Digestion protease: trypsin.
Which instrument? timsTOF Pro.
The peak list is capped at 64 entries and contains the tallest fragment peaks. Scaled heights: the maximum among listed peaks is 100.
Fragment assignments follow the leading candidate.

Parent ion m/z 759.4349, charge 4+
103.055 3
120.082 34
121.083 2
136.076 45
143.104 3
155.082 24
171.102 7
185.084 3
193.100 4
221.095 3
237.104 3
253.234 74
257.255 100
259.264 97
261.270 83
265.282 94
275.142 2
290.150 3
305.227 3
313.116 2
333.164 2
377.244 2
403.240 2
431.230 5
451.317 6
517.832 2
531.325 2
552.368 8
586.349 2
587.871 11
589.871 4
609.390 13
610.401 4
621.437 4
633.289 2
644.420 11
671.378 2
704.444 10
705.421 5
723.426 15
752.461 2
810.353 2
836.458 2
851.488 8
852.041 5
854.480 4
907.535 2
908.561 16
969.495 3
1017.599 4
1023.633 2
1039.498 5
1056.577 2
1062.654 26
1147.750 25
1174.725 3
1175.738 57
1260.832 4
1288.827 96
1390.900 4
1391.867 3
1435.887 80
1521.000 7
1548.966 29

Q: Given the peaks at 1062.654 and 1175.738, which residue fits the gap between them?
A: The observed gap, 113.084, agrees with the residue mass of leucine or isoleucine (L/I), 113.084.

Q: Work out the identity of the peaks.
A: {"451.317": "y1", "552.368": "y2", "609.390": "y3", "723.426": "y4", "854.480": "y5", "969.495": "y6", "1062.654": "b5", "1175.738": "b6", "1288.827": "b7", "1435.887": "b8", "1548.966": "b9", "852.041": "b11++", "705.421": "y4-H2O", "836.458": "y5-H2O", "1039.498": "y7-NH3", "1147.750": "a6", "1260.832": "a7", "431.230": "internal-IPGY", "633.289": "internal-PGYLSD", "120.082": "Imm-F", "136.076": "Imm-Y"}

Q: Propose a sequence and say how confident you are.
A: [TMTpro]-GK[TMTpro]NPGIIFIPGYLSDMNGTK[TMTpro] (prob. 0.99)